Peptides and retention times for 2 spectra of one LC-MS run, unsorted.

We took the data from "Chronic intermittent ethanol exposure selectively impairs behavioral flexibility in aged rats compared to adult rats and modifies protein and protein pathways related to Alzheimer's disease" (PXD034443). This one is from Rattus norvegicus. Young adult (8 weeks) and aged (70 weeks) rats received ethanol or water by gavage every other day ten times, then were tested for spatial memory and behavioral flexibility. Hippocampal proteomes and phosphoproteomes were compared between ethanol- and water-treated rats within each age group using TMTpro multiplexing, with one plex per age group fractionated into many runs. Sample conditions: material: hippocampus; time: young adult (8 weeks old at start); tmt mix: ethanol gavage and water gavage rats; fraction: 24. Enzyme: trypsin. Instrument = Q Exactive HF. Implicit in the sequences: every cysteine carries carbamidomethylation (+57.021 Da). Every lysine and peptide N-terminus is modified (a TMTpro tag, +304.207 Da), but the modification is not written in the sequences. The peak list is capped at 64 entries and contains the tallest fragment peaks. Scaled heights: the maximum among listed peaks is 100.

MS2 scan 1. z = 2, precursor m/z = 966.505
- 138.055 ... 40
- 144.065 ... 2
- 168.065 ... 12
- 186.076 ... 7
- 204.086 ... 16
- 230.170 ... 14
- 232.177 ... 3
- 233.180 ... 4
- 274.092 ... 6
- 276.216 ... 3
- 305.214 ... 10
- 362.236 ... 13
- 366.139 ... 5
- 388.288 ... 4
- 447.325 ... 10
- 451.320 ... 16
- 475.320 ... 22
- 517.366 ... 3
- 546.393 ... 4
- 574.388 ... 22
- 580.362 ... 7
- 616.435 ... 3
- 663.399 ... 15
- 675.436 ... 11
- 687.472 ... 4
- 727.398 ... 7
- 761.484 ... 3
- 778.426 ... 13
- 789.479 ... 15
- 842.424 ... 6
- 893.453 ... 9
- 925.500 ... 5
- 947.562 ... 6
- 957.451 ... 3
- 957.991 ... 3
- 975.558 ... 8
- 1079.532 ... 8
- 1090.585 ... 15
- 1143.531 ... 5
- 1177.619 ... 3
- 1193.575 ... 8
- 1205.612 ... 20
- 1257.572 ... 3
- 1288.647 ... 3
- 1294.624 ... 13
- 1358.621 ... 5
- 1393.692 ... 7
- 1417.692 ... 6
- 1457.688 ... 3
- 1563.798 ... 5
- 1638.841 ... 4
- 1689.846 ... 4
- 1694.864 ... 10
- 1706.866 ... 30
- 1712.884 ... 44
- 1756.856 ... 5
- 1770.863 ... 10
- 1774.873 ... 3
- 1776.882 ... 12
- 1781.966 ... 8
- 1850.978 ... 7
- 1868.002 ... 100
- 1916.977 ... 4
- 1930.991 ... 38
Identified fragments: 451.320 is y1; 580.362 is y2; 727.398 is y3; 842.424 is y4; 957.451 is y5; 1143.531 is y6; 1257.572 is y7; 1358.621 is y8; 1457.688 is y9; 362.236 is b1; 475.320 is b2; 574.388 is b3; 675.436 is b4; 789.479 is b5; 975.558 is b6; 1090.585 is b7; 1205.612 is b8; 663.399 is y3-CH4SO; 778.426 is y4-CH4SO; 893.453 is y5-CH4SO; 1079.532 is y6-CH4SO; 1193.575 is y7-CH4SO; 1294.624 is y8-CH4SO; 1393.692 is y9-CH4SO; 1288.647 is b9-CH4SO; 1417.692 is b10-CH4SO; 447.325 is a2; 546.393 is a3; 761.484 is a5; 947.562 is a6; 1177.619 is a8; 957.991 is precursor-NH3^2+; 305.214 is intact tag
Likeliest peptide: GIVTNWDDM(+15.99)EK
ID confidence: 0.99
Eluted at 63.5 min

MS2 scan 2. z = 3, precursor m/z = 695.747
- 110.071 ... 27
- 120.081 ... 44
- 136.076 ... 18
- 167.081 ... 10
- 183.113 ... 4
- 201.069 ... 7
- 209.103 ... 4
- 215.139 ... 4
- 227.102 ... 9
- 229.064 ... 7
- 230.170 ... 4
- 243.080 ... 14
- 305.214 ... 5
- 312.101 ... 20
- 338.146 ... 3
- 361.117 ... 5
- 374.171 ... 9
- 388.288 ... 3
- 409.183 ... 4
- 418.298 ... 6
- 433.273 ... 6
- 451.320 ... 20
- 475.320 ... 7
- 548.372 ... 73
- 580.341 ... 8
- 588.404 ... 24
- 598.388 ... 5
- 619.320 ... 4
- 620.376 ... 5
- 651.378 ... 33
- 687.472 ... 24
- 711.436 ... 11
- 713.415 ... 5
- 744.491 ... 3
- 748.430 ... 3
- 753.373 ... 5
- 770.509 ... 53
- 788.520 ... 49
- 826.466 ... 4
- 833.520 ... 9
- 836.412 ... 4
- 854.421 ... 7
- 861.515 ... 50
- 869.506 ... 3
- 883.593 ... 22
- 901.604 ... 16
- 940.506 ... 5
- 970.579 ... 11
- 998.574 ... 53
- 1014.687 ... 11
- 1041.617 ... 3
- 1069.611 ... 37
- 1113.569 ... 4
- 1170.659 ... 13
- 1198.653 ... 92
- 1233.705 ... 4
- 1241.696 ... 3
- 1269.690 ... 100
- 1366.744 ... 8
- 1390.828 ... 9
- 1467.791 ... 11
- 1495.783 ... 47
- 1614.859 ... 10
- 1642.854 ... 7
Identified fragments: 451.320 is y1; 548.372 is y2; 711.436 is y3; 826.466 is y4; 940.506 is y5; 418.298 is b1; 475.320 is b2; 588.404 is b3; 687.472 is b4; 788.520 is b5; 901.604 is b6; 1014.687 is b7; 770.509 is b5-H2O; 883.593 is b6-H2O; 361.117 is int. MND; 136.076 is imm Y; 305.214 is intact tag
Likeliest peptide: IGIVTILMNDYPK
ID confidence: 0.99
Eluted at 100.1 min